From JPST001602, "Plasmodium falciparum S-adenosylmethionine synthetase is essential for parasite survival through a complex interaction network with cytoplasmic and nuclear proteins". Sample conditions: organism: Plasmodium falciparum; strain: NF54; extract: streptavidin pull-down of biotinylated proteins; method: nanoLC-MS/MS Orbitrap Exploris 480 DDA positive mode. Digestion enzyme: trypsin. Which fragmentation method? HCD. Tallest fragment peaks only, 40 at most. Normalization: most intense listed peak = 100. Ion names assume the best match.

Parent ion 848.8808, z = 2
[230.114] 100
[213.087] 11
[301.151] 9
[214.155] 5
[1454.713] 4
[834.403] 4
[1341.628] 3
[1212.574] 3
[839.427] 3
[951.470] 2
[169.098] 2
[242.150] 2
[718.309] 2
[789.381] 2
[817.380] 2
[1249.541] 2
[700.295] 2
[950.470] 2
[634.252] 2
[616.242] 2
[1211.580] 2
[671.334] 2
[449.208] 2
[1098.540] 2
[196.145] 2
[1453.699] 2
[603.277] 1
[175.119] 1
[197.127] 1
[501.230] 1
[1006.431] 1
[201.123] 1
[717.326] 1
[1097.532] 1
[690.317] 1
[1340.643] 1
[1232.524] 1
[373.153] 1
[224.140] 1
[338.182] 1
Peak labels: 230.114: y2 +PN, 301.151: y3 +A, 449.208: b4, 834.403: b8, 1249.541: b13, 213.087: y2-NH3, 603.277: b6-H2O, 717.326: b7-H2O, 718.309: b7-NH3, 817.380: b8-NH3, 1232.524: b13-NH3, 169.098: int(AP)
Leading candidate: YGIDATNVGDEGGFAPN (prob. 90%)
Modified residues: none
Monoisotopic mass: 1695.7376 Da
Termini: one end was not made by the enzyme